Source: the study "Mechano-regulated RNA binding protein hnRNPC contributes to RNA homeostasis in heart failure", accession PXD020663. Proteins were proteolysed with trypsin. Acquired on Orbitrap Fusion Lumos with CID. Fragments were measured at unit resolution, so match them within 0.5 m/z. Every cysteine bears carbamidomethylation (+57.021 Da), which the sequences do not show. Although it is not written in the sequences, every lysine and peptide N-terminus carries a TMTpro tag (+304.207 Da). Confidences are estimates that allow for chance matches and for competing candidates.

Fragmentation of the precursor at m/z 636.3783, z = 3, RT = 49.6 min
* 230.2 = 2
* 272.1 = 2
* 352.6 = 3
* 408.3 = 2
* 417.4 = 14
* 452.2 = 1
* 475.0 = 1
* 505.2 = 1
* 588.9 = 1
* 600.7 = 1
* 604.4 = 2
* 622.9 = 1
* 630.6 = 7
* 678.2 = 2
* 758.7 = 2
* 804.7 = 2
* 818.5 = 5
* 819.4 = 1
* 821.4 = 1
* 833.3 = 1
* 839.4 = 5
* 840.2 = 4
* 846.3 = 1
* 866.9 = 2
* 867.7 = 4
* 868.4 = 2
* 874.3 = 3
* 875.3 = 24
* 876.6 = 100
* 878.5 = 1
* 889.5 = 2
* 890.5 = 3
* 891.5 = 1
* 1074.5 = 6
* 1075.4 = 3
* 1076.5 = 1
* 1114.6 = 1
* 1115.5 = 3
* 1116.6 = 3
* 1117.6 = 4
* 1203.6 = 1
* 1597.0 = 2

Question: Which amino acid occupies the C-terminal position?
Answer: R, that is, arginine.

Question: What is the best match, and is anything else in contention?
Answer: SLVQNLDEKPR, near certain

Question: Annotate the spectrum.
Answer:
* 417.4 = y(4)^2
* 630.6 = p-H2O^3
* 1074.5 = b(7)
* 818.5 = b(9)^2
* 352.6 = y(3)^2
* 1075.4 = b(7)+i

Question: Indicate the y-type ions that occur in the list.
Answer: y3 and y4.

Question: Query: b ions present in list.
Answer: b7 and b9.

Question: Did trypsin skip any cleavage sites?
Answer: No site was missed.